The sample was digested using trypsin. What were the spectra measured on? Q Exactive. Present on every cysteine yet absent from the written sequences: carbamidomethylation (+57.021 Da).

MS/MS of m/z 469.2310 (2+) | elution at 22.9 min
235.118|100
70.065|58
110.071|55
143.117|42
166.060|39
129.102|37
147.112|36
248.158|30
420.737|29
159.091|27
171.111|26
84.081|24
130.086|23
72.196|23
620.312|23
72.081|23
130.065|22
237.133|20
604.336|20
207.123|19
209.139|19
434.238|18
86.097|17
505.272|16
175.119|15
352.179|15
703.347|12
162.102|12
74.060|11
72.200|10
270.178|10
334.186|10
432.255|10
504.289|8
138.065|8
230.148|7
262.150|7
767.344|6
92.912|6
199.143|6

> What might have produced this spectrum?
AVM[Oxidation]GMGISR (confidence 0.95)

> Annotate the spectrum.
- 143.117: a2
- 171.111: b2
- 620.312: y6
- 72.081: Imm-V
- 86.097: Imm-L/I
- 175.119: y1
- 703.347: y7-CH4SO
- 432.255: y4
- 262.150: y2
- 767.344: y7

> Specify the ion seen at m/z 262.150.
The peak at m/z 262.150 is the ion y2, which here means the last 2 residues (SR), charge 1+.